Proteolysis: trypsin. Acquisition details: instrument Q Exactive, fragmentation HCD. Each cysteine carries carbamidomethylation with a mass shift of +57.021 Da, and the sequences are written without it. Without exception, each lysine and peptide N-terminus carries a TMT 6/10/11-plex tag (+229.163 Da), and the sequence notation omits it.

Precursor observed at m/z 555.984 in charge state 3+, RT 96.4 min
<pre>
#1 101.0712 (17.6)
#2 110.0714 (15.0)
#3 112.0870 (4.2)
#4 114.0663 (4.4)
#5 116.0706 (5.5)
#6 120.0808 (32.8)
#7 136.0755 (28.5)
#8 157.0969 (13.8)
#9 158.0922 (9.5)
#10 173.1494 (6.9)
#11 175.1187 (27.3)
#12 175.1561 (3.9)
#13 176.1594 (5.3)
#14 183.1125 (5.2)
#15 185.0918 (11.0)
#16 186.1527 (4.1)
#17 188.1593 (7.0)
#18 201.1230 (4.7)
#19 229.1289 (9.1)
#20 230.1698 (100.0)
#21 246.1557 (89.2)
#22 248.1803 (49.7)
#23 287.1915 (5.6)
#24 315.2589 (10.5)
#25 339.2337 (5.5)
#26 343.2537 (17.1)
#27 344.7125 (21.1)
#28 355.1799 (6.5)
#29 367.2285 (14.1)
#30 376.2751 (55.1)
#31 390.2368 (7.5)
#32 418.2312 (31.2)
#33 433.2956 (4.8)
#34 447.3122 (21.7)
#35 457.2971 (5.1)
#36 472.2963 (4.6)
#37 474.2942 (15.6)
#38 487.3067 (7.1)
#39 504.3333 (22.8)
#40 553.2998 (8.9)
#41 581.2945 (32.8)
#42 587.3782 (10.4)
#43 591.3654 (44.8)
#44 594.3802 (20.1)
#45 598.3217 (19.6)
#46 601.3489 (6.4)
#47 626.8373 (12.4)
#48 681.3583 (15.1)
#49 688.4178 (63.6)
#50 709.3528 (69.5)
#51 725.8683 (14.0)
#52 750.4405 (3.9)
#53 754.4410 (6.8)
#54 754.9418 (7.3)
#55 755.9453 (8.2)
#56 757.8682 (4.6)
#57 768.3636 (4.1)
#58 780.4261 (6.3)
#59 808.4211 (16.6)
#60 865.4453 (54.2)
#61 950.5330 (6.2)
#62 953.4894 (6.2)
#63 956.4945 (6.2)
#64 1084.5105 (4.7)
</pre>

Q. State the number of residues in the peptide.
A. A total of 11 residues.

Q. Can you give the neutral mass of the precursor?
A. A neutral mass of 1664.930 Da follows from (m/z − 1.00728) × 3.

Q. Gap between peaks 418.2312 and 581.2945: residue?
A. They sit 163.0633 apart, and that matches tyrosine (Y) (residue mass 163.0633).

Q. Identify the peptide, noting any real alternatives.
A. GMYQVGLPSQK - almost certain, 99%

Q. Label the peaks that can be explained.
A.
101.0712: imm. Q
136.0755: imm. Y
157.0969: internal-VG
185.0918: internal-PS
230.1698: cleaved tag
287.1915: b1
344.7125: y4²⁺
376.2751: y1
390.2368: a2
418.2312: b2
487.3067: y2-NH3
504.3333: y2
553.2998: a3
581.2945: b3
591.3654: y3
681.3583: a4
688.4178: y4
709.3528: b4
780.4261: a5
808.4211: b5
865.4453: b6

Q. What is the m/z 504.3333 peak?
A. The peak at m/z 504.3333 comes from y2, that is, the last 2 residues (QK), charge 1+.

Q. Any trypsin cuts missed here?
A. The peptide contains none.

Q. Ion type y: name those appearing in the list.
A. y1, y2, y3 and y4.